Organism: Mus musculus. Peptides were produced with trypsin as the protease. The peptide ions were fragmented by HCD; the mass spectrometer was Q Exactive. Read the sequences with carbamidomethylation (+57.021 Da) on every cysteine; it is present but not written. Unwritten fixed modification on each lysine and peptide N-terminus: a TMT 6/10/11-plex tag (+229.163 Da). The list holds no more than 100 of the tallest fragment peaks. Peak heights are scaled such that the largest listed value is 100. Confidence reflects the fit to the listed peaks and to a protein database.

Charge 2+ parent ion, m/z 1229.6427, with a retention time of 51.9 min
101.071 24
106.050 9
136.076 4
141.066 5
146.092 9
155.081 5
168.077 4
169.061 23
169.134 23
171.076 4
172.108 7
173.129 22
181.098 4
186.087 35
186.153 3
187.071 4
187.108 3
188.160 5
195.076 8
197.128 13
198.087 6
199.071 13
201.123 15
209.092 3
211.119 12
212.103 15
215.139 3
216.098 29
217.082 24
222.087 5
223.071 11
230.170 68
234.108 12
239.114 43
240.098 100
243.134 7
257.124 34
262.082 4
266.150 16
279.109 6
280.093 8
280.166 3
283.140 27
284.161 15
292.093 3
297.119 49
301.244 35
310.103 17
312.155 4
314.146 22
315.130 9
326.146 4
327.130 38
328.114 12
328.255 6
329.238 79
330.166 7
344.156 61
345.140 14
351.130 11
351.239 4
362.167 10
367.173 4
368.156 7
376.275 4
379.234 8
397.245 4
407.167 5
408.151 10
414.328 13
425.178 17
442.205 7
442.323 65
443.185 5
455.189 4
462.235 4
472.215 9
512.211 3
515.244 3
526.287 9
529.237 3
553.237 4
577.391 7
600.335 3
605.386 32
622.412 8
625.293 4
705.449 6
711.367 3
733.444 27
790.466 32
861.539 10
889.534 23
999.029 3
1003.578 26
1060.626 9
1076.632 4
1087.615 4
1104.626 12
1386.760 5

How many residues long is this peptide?
Length: 21 residues.

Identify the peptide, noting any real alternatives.
1) VIYQGVNTPGQPVSLEGQQQS - very high, 99%

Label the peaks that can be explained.
329.238 b1, 230.170 cleaved tag, 442.323 b2, 344.156 y3-H2O, 297.119 int. EGQ-H2O, 301.244 a1, 605.386 b3, 790.466 b5, 216.098 y2-H2O, 283.140 int. PGQ, 733.444 b4, 1003.578 b7, 217.082 y2-NH3, 101.071 Imm-Q, 889.534 b6, 314.146 int. GQQ, 266.150 int. PVS-H2O, 284.161 int. PVS, 345.140 y3-NH3, 414.328 a2, 234.108 y2, 1104.626 b8, 861.539 a6, 362.167 y3, 472.215 y4-H2O, 526.287 int. PVSLE, 315.130 int. EGQ, 106.050 y1, 577.391 a3, 330.166 int. SLE, 442.205 int. GQQQ, 705.449 a4, 443.185 int. EGQQ, 1386.760 b11, 136.076 Imm-Y, 1076.632 a8, 397.245 int. PVSL, 312.155 int. SLE-H2O, 462.235 int. IYQG, 529.237 y5-H2O

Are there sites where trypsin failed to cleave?
No.